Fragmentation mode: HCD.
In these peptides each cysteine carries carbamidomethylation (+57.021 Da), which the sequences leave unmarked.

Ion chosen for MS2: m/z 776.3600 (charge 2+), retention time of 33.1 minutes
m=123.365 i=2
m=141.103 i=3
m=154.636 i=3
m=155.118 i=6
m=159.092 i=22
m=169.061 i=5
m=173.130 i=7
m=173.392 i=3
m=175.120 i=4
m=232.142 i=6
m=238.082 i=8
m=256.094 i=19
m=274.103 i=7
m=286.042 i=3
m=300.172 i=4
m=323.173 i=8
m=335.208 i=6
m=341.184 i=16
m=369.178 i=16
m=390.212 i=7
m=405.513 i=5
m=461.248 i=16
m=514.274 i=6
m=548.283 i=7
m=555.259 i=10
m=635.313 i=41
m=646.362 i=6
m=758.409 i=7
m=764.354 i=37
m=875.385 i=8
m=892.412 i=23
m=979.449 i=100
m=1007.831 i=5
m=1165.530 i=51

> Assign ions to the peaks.
979.45 = y10; 1165.53 = y11; 635.31 = y7; 764.35 = y8; 892.41 = y9; 159.09 = immonium W; 256.09 = b3-H2O; 461.25 = y5; 369.18 = b4-H2O; 555.26 = b5-H2O; 875.39 = y9-NH3; 274.10 = b3; 390.21 = y4; 548.28 = y6; 232.14 = y2; 169.06 = b2-H2O; 300.17 = int IW; 175.12 = y1

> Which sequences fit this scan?
EGSIWSQESSAGTGR (99%)

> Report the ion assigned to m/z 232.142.
Ion y2 is the peak at m/z 232.142: the last 2 residues (GR), charge 1+.

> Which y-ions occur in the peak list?
y1, y2, y4, y5, y6, y7, y8, y9, y10 and y11.